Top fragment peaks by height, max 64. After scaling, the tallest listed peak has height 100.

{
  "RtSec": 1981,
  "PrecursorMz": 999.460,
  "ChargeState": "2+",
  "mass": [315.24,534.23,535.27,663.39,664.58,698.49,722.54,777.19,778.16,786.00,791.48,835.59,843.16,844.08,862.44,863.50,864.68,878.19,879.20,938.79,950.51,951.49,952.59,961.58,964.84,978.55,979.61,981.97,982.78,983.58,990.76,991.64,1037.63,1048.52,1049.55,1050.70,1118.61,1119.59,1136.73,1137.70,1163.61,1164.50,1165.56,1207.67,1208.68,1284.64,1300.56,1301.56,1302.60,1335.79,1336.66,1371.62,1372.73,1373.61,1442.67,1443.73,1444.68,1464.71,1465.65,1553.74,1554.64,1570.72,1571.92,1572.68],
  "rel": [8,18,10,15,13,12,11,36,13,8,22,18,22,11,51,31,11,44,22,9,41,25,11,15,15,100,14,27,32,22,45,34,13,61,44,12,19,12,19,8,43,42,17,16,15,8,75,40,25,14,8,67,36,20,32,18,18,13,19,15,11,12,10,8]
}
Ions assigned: {"534.23": "y4", "663.39": "y5", "791.48": "y6", "862.44": "y7", "961.58": "y8", "1048.52": "y9", "1163.61": "y10", "1300.56": "y11", "1371.62": "y12", "1442.67": "y13", "1570.72": "y14", "786.00": "y14²⁺", "878.19": "y16²⁺", "315.24": "b3", "698.49": "b7", "835.59": "b8", "950.51": "b9", "1037.63": "b10", "1207.67": "b12", "1335.79": "b13", "1464.71": "b14", "1553.74": "y14-NH3", "1118.61": "b11-H2O", "990.76": "parent-H2O²⁺", "863.50": "y7 iso1", "951.49": "b9 iso1", "1049.55": "y9 iso1", "1208.68": "b12 iso1", "1301.56": "y11 iso1", "1336.66": "b13 iso1", "1372.73": "y12 iso1", "1443.73": "y13 iso1", "1554.64": "y14-NH3 iso1", "1571.92": "y14 iso1"}
Proposed peptides:
1) NEAIQAAHDSVAQEGQC(pam)R | medium
Measured neutral mass: 1996.905 Da

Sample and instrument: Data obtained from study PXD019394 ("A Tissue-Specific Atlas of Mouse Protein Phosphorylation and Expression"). Sample species: Mus musculus. Sample details: run type: fraction series; material: brain; extract: whole proteome, in-gel tryptic digest; fraction: 11. Proteins were cut into peptides with trypsin. Instrument = LTQ Orbitrap; fragmentation = CID. Fragment m/z values are accurate only to about 0.5.